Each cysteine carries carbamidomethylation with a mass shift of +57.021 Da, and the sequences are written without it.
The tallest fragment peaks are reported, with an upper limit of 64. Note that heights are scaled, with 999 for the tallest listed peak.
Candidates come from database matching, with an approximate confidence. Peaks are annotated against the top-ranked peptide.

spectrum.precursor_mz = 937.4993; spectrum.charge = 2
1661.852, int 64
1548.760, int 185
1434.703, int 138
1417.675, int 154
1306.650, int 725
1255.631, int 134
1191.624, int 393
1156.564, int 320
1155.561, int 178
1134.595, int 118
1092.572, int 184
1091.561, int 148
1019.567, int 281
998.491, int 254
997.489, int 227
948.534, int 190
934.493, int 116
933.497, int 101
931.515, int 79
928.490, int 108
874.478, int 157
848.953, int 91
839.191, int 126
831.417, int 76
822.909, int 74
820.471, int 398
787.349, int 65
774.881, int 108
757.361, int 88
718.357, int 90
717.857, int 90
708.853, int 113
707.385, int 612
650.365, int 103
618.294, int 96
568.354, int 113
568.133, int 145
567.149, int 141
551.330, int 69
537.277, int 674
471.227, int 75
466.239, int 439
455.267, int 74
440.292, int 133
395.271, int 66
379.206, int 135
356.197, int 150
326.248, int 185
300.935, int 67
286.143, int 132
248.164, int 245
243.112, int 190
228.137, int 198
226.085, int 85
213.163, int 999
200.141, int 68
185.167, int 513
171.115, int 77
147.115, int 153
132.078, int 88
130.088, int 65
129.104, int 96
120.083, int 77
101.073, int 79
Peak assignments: y1 +K 147.115; y2 +T 248.164; y3 +M 379.206; y4 +S 466.239; y5 +A 537.277; y6 +I 650.365; y7 +G 707.385; y8 +L 820.471; y9 +Q 948.534; y10 +A 1019.567; y11 +D 1134.595; y12 +G 1191.624; y13 +N[+0.9840] 1306.650; y14 +Q 1434.703; y14(2+) 717.857; y15 +N 1548.760; y15(2+) 774.881; y16 +L 1661.852; y16(2+) 831.417; b2 +VL 213.163; b3 +L 326.248; b4 +N 440.292; b5 +Q 568.354; y1-H2O 129.104; y1-NH3 130.088; y14-NH3 1417.675; y14-H2O(2+) 708.853; y16-NH3(2+) 822.909; b5-NH3 551.330; a2 185.167; parent-H2O(2+) 928.490; internal-LG 171.115; internal-LN-CO 200.141; internal-LN 228.137; internal-NQ 243.112; internal-LNQ 356.197; internal-LNQN[+0.9840] 471.227; immonium Q 101.073; y14(2+) iso1 718.357
Likeliest peptide: VLLNQN[+0.9840]GDAQLGIASMTK - 0.99
Chemical formula: C79H136N22O28S | Theoretical neutral mass: 1872.9615 Da | Intensity explained: 73% | Bonds covered: 16 of 17 | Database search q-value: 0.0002 | Organism: Carnobacterium maltaromaticum | Precursor neutral mass: 1872.984 Da | Order not fixed by the main ion series: V1-L2

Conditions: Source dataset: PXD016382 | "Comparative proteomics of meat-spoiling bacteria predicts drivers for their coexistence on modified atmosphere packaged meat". Sample conditions: material: bacterial cells; medium: meat simulation medium; time: exponential growth phase. The digestion used trypsin. Recorded with HCD fragmentation (instrument: Q Exactive HF-X).